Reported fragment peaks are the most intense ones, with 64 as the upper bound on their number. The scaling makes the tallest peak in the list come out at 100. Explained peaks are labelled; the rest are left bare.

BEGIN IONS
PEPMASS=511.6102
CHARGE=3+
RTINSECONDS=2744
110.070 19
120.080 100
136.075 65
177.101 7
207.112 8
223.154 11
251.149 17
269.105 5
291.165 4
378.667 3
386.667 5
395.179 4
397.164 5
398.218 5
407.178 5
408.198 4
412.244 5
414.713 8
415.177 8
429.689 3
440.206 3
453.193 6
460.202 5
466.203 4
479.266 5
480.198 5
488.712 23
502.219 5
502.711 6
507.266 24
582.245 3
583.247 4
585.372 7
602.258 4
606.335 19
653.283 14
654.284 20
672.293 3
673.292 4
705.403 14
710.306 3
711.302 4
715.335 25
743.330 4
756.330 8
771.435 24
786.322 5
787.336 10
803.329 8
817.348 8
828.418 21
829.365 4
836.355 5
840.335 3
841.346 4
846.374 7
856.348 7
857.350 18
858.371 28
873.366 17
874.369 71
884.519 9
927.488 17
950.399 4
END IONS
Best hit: unidentified
Measured neutral mass: 1531.809 Da

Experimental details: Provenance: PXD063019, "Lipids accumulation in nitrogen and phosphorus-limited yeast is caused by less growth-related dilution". Species listed for the study: Yarrowia lipolytica and Rhodotorula toruloides. Experimental condition: strain: IFO0880; material: cells; method: label-free data-dependent acquisition, Orbitrap Fusion Lumos. Protease for the digest: trypsin. Fragmentation was carried out by HCD.